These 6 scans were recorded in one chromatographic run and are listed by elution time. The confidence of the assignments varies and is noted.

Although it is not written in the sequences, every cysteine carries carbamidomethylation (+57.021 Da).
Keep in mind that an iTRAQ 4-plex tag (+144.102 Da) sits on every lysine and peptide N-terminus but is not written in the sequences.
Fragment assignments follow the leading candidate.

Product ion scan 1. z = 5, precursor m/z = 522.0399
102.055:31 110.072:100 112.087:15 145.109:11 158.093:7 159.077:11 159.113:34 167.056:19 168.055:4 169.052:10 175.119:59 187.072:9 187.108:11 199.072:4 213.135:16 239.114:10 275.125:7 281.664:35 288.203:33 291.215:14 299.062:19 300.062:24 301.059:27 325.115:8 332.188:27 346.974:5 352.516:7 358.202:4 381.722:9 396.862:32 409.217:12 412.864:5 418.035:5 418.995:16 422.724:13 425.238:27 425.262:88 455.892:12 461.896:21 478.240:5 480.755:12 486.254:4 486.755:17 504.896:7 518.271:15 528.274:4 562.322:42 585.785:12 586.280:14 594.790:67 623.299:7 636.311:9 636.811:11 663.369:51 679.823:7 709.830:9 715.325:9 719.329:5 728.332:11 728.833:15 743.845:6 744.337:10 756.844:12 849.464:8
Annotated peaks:
ion	m/z
y1	175.12
y2	288.20
y3	425.26
y3^2+	213.14
y4	562.32
y4^2+	281.66
y5	663.37
y5^2+	332.19
y6^2+	381.72
y7	849.46
y7^2+	425.24
y9^2+	518.27
b4^2+	358.20
b5^2+	422.72
b6^2+	486.76
y1-17	158.09
y8-18^2+	480.76
b6-17^2+	478.24
b7-98^2+	528.27
b8-98^2+	585.79
b9-98^2+	636.31
b10-98^2+	679.82
int. GE-28	159.08
int. SV-28	159.11
int. GE	187.07
int. SV	187.11
int. TH	239.11
int. HH	275.13
Imm-E	102.06
Imm-H	110.07
Imm-R-17	112.09
tag ion	145.11
b9-98^2+ isotope	636.81
Top hit: ERREEQT[+79.9663]DTSDGESVTHHIR, 65%; alternatively ERREEQTDT[+79.9663]SDGESVTHHIR, 25%; alternatively ERREEQTDTS[+79.9663]DGESVTHHIR, 10%
The doubt is over which residue is modified.

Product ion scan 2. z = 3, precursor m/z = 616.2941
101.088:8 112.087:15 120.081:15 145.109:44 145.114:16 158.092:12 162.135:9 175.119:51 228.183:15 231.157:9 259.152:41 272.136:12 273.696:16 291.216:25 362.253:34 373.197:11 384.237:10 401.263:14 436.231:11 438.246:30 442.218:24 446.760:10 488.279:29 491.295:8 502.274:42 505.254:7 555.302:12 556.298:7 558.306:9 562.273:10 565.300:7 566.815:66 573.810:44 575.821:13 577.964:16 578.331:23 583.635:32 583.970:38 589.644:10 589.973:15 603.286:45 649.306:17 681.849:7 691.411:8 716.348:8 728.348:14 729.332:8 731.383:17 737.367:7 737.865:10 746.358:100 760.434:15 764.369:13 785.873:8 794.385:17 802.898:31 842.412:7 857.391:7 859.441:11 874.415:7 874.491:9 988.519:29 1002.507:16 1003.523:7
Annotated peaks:
ion	m/z
y1	175.12
y3	436.23
b1	259.15
b4	603.29
b5^2+	438.25
b6^2+	502.27
y1-17	158.09
y2-17	272.14
y4-98	505.25
y5-98	562.27
y6-98	649.31
y7-98	746.36
y8-98	874.42
y9-98^2+	573.81
y11-98^2+	681.85
a1	231.16
precursor-98^3+	583.64
int. KQ	401.26
Imm-R-17	112.09
Imm-F	120.08
tag ion	145.11
precursor-98^3+ isotope	583.97
Top hit: NQTDKQPSGS[+79.9663]FNR, 95%
Modifications: phosphorylation on S10; Error: -0.5 ppm; Backbone bonds with an ion: 6 of 12; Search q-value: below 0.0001

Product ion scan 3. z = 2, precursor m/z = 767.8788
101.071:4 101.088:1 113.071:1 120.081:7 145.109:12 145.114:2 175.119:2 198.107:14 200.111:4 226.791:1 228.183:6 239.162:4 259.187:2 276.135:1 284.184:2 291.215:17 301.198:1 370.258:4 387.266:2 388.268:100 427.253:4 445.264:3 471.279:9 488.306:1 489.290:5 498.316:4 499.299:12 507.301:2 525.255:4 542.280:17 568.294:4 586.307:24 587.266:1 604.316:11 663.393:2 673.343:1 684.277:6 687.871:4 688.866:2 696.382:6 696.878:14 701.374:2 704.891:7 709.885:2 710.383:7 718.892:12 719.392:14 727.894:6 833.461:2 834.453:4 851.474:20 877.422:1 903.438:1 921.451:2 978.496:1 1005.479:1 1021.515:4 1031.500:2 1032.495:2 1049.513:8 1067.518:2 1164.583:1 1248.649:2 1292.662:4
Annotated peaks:
ion	m/z
y1	291.22
y2	388.27
y4	663.39
y6	851.47
b4	684.28
y2-18	370.26
y3-18	498.32
y3-17	499.30
y6-18	833.46
y6-17	834.45
b3-98	471.28
b4-98	586.31
b5-98	673.34
b7-98	921.45
b8-98	1049.51
b8-98^2+	525.26
precursor-98^2+	718.89
int. FQ	276.14
Imm-Q	101.07
Imm-F	120.08
tag ion	145.11
precursor-98^2+ isotope	719.39
Top hit: RT[+79.9663]SDSTFQPK, 35%; alternatively RTS[+79.9663]DSTFQPK, 35%; alternatively RTSDS[+79.9663]TFQPK, 15%; alternatively RTSDST[+79.9663]FQPK, 10%
The doubt is over which residue is modified.

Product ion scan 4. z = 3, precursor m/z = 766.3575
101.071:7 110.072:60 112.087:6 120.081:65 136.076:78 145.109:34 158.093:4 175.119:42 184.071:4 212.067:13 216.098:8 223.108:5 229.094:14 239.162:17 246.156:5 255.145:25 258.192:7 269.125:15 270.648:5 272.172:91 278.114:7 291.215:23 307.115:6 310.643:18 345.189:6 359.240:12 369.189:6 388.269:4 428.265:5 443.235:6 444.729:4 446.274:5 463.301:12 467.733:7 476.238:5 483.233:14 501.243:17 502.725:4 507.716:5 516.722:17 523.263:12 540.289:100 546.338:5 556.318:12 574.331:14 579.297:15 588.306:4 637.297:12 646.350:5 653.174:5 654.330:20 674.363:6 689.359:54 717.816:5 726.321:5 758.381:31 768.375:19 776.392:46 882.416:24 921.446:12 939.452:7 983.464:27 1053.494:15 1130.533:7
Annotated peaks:
ion	m/z
y1	175.12
y2	272.17
y4	443.24
y5	540.29
y5^2+	270.65
y6	654.33
y7	768.38
y8	882.42
y9	983.46
y10	1130.53
b1	258.19
b2	359.24
b3	446.27
b4	574.33
b5	689.36
b6	776.39
b7	939.45
b8	1053.49
y1-17	158.09
y2-17	255.15
y3-17	369.19
y5-17	523.26
y9-18^2+	483.23
b3-18	428.27
b4-18	556.32
b6-18	758.38
b7-18	921.45
a4	546.34
int. SQ	216.10
int. NN	229.09
int. NPG	269.13
int. YN	278.11
Imm-Q	101.07
Imm-R-17	112.09
Imm-F	120.08
Imm-Y	136.08
tag ion	145.11
Top hit: LTSQDSYNNFTNNNPGNPR, 99%
Modifications: only the fixed ones; Error: -3.6 ppm; Backbone bonds with an ion: 17 of 18; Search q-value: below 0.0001

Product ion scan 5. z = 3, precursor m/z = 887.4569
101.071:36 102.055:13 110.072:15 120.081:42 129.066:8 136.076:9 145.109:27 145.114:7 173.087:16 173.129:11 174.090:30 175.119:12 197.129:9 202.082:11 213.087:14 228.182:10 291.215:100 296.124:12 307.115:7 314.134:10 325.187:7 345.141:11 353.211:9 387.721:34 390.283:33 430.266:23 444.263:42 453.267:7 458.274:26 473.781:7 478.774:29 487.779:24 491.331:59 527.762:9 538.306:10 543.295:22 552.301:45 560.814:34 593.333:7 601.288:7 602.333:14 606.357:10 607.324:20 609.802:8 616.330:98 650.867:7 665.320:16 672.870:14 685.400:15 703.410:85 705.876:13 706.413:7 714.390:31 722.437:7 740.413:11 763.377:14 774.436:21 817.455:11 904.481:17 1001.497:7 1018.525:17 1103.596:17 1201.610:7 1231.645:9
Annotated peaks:
ion	m/z
y1	291.22
y2	390.28
y3	491.33
y4	606.36
y5	703.41
y6	817.46
y7	904.48
y8	1018.53
b4^2+	353.21
b8^2+	601.29
b9^2+	665.32
y5-18	685.40
y8-17	1001.50
y10-17	1201.61
b5-98	774.44
b5-98^2+	387.72
b6-98^2+	444.26
b7-98^2+	487.78
b7-18^2+	527.76
b8-98	1103.60
b8-98^2+	552.30
b9-98	1231.65
b9-98^2+	616.33
b10-98^2+	672.87
b11-18^2+	763.38
int. SN	202.08
int. PD	213.09
int. PDT-18	296.12
int. PDT	314.13
int. SEQ	345.14
Imm-Q	101.07
Imm-E	102.06
tag ion	145.11
Top hit: SKSNS[+79.9663]LSEQLTVNSNPDTVK, 85%
Modifications: phosphorylation on S5; Error: +2.2 ppm; Backbone bonds with an ion: 11 of 19

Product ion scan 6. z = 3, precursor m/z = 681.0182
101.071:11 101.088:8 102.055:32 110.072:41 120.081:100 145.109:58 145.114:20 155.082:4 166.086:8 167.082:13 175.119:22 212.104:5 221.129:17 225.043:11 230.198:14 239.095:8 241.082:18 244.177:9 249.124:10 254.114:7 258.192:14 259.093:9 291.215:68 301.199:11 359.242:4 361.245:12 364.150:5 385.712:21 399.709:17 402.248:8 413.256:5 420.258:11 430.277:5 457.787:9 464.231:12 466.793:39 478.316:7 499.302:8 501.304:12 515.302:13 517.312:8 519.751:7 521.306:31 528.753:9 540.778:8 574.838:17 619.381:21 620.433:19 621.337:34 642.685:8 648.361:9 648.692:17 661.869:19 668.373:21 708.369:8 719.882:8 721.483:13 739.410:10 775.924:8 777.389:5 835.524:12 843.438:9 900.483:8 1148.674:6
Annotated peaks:
ion	m/z
y1	291.22
y3	620.43
y4	721.48
y4^2+	361.25
y5	835.52
y6^2+	466.79
b1	258.19
b2	359.24
b4	621.34
b5	708.37
y6-18^2+	457.79
y7-98^2+	501.30
y8-98	1148.67
y8-98^2+	574.84
y10-98^2+	661.87
y13-98^2+	843.44
b6-18	777.39
a1	230.20
a3	478.32
precursor-98^3+	648.36
int. PN	212.10
int. TF-28	221.13
int. TF	249.12
int. TFD	364.15
Imm-F	120.08
tag ion	145.11
precursor-98^3+ isotope	648.69
Top hit: LTFDSSFS[+79.9663]PNTGKK, 98%
Modifications: phosphorylation on S8; Error: +1.6 ppm; Backbone bonds with an ion: 9 of 13

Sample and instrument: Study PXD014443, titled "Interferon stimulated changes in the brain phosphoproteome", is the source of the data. Material from Mus musculus was analysed. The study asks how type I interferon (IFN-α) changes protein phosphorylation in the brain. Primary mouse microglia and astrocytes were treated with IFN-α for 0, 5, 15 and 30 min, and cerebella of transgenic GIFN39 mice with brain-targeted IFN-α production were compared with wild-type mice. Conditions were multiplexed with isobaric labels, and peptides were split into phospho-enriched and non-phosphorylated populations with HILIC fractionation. Experimental condition: material: primary astrocytes; extract: singly phosphorylated peptides; fraction: 2. Digestion was done with trypsin. These spectra were measured on Q Exactive.